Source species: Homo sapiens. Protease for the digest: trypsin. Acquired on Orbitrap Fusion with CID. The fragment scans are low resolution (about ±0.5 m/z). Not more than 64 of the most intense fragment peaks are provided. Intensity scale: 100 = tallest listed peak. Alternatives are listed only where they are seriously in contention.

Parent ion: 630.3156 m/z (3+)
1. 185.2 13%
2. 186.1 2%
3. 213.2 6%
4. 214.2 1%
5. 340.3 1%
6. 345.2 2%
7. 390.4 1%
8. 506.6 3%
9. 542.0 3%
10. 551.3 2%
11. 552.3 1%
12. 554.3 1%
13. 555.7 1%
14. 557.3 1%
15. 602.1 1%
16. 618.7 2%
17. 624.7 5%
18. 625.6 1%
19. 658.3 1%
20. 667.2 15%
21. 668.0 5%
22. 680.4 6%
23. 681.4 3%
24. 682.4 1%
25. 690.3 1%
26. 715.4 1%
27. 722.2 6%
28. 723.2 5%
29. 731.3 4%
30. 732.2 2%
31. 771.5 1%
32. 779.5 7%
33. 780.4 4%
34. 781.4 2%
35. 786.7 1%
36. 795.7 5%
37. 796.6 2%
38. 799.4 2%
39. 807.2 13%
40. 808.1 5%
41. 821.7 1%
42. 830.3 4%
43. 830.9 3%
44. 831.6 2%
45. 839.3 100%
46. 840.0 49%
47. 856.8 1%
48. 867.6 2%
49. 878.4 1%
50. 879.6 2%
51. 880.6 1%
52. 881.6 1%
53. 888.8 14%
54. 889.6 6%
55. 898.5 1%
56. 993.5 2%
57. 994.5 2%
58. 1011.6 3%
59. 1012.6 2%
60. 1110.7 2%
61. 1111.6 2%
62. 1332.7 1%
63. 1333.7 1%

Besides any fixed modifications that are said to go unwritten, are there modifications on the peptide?
Yes, list oxidation on M14.

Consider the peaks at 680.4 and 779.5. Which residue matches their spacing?
Measured gap 99.1 versus residue mass 99.1: a match to valine (V).

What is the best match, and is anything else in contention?
  LVSEQPNKDVVEQM(ox)EK: 99%

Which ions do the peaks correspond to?
y14^2+ at 839.3 | y11^2+ at 667.2 | y15^2+ at 888.8 | b14^2+ at 807.2 | a2 at 185.2 | y6 at 779.5 | b2 at 213.2 | y5 at 680.4 | y13^2+ at 795.7 | y12^2+ at 731.3 | y6 13C at 780.4 | y5 13C at 681.4 | b9 at 1011.6 | b9^2+ at 506.6 | b9 13C at 1012.6 | b10 at 1110.7 | y8 at 993.5

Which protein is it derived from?
Kinectin (KTN1, Q86UP2), residues 720 to 735.

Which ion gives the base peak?
m/z 839.3 is y14^2+: the last 14 residues (SEQPNKDVVEQMEK), charge 2+.

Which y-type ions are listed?
y5, y6, y8, y11, y12, y13, y14 and y15.

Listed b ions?
b2, b9, b10 and b14.